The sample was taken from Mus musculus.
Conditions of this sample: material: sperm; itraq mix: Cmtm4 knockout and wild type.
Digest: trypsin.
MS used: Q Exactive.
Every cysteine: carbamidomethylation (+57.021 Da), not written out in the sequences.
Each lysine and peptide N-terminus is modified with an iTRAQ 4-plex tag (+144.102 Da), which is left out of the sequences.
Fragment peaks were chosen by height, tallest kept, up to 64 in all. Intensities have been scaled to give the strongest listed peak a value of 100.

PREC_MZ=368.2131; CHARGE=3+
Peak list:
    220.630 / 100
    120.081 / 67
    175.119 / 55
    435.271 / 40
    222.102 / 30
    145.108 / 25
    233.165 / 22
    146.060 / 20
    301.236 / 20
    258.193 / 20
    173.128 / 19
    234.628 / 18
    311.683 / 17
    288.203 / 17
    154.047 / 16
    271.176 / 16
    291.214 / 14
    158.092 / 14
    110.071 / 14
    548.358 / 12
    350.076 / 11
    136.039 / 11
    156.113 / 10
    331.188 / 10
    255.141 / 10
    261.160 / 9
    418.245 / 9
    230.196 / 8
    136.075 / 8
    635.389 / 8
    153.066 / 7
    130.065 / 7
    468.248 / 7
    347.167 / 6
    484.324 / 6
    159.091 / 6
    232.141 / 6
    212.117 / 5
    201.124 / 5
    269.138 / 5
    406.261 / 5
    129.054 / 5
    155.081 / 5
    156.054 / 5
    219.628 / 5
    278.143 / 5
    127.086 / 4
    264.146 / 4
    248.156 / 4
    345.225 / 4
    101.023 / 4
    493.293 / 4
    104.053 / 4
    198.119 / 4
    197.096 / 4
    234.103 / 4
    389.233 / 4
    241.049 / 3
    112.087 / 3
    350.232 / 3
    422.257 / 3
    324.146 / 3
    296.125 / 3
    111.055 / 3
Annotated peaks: 175.119 [y1] | 288.203 [y2] | 435.271 [y3] | 548.358 [y4] | 635.389 [y5] | 331.188 [b1] | 468.248 [b2] | 234.628 [b2++] | 278.143 [b3++] | 158.092 [y1-NH3] | 271.176 [y2-NH3] | 418.245 [y3-NH3] | 269.138 [b3-H2O++] | 110.071 [immonium H] | 112.087 [immonium R-NH3] | 120.081 [immonium F] | 159.091 [immonium W] | 145.108 [tag ion]
Sequence: WHSLFLR
Confidence: 99%
PTMs: only the fixed ones | Formula: C51[13C]3H79N14[15N]O10 | Calculated monoisotopic mass: 1101.6205 Da | Share of listed intensity explained: 41% | From protein: 3'-5' RNA helicase YTHDC2 (Ythdc2, B2RR83) | Precursor neutral mass: 1101.617 Da | Stretches of unproven order: none